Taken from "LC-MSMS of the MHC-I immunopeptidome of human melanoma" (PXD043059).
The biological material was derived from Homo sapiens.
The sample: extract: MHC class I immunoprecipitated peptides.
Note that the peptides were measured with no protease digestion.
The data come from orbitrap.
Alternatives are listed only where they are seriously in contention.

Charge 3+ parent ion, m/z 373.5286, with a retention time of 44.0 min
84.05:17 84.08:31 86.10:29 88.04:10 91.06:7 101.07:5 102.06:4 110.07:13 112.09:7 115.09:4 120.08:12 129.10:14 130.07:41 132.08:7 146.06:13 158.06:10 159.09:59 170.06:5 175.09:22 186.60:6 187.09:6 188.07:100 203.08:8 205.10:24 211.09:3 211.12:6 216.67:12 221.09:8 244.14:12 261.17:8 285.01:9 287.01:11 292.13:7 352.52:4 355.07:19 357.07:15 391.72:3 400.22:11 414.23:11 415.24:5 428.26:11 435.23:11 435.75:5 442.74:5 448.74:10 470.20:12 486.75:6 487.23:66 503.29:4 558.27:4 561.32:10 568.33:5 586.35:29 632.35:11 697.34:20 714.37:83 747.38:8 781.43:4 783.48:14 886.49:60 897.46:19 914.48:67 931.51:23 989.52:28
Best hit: RSQDARLSW
Estimated probability: 99%
Formula: C47H75N17O15
Theoretical neutral mass: 1117.5629 Da
Precursor error: +1.0 ppm
Matched intensity: 52%
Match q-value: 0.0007
Observed mass: 1117.564 Da
Order not fixed by the main ion series: R1-S2
Annotated peaks:
84.05 17 imm Q-17
84.08 31 unassigned
86.10 29 imm L/I
88.04 10 imm D
91.06 7 unassigned
101.07 5 imm Q
102.06 4 unassigned
110.07 13 unassigned
112.09 7 imm R-17
115.09 4 unassigned
120.08 12 unassigned
129.10 14 unassigned
130.07 41 unassigned
132.08 7 unassigned
146.06 13 unassigned
158.06 10 unassigned
159.09 59 imm W
170.06 5 unassigned
175.09 22 unassigned
186.60 6 b_3^2+
187.09 6 y_1-18
188.07 100 unassigned
203.08 8 unassigned
205.10 24 y_1
211.09 3 unassigned
211.12 6 unassigned
216.67 12 unassigned
221.09 8 unassigned
244.14 12 b_2
261.17 8 unassigned
285.01 9 unassigned
287.01 11 unassigned
292.13 7 y_2
352.52 4 unassigned
355.07 19 unassigned
357.07 15 unassigned
391.72 3 unassigned
400.22 11 unassigned
414.23 11 b_7^2+
415.24 5 unassigned
428.26 11 internal ARLS
435.23 11 unassigned
435.75 5 unassigned
442.74 5 unassigned
448.74 10 b_8-18^2+
470.20 12 b_4-17
486.75 6 unassigned
487.23 66 b_4
503.29 4 unassigned
558.27 4 b_5
561.32 10 y_4
568.33 5 unassigned
586.35 29 unassigned
632.35 11 y_5
697.34 20 b_6-17
714.37 83 b_6
747.38 8 y_6
781.43 4 unassigned
783.48 14 unassigned
886.49 60 a_8
897.46 19 b_8-17
914.48 67 b_8
931.51 23 unassigned
989.52 28 unassigned